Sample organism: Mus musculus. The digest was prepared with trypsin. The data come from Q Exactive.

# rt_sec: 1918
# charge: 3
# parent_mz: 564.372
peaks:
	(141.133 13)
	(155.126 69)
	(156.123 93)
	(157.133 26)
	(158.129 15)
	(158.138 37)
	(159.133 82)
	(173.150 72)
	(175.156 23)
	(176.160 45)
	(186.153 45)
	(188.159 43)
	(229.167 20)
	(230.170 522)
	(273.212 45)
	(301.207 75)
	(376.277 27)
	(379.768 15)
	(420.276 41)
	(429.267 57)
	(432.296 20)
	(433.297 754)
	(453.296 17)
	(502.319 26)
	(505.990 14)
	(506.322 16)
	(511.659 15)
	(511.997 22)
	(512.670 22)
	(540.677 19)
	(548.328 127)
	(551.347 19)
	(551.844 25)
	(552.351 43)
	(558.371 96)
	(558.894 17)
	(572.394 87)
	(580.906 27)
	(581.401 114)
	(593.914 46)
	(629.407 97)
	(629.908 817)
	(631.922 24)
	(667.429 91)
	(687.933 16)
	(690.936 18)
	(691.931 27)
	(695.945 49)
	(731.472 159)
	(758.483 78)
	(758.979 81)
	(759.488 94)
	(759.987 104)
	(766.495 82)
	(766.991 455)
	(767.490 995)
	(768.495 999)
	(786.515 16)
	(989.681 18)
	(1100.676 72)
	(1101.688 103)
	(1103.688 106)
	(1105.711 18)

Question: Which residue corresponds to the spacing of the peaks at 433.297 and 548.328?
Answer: The two peaks differ by 115.031; this matches aspartate (D), residue mass 115.027.

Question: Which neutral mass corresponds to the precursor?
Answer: 1690.094 Da = 3 × (m/z − 1.00728).

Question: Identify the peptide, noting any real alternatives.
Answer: [TMT6plex]-AQK[TMT6plex]K[TMT6plex]DGK[TMT6plex]
Estimated confidence: secure
Could also be: none

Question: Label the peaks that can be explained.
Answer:
  629.908 b5++
  433.297 y2+
  230.170 intact tag
  548.328 y3+
  558.371 p-H2O+++
  572.394 b4++
  301.207 b1+
  429.267 b2+
  695.945 y6++
  273.212 a1+
  376.277 y1+
  631.922 y5++
  453.296 y4++
  786.515 b3+

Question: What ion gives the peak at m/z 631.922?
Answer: The peak at m/z 631.922 belongs to y5++, i.e. the last 5 residues (KKDGK), charge 2+.

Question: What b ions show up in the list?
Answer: b1, b2, b3, b4 and b5.